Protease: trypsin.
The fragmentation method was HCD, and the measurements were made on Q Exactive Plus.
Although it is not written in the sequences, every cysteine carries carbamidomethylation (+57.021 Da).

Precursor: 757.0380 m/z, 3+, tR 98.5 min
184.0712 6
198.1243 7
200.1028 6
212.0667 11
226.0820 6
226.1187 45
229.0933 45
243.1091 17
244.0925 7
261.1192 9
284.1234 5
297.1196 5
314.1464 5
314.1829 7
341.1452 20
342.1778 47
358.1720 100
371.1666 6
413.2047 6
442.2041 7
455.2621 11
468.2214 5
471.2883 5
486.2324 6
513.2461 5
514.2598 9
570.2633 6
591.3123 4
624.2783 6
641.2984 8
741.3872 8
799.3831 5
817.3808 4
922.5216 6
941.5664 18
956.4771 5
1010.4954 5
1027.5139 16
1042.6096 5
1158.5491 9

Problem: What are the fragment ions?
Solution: 261.1192 y2, 358.1720 y3, 486.2324 y4, 229.0933 b2, 342.1778 b3, 455.2621 b4, 741.3872 b7, 956.4771 b9, 1027.5139 b10, 1158.5491 b11, 243.1091 y2-18, 244.0925 y2-17, 341.1452 y3-17, 468.2214 y4-18, 212.0667 b2-17, 1010.4954 b10-17, 314.1829 a3, 198.1243 int QP-28, 200.1028 int QA, 226.1187 int QP, 314.1464 int QAN, 371.1666 int NQQ, 442.2041 int QANQ

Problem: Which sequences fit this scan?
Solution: NNILSQASQAMLAQANQQPQN, 99%

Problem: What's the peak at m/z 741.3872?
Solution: The peak at m/z 741.3872 comes from b7, that is, the first 7 residues (NNILSQA), charge 1+.

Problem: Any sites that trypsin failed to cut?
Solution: None.

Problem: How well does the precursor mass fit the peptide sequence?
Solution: +0.2 ppm, based on a calculated m/z of 757.0378.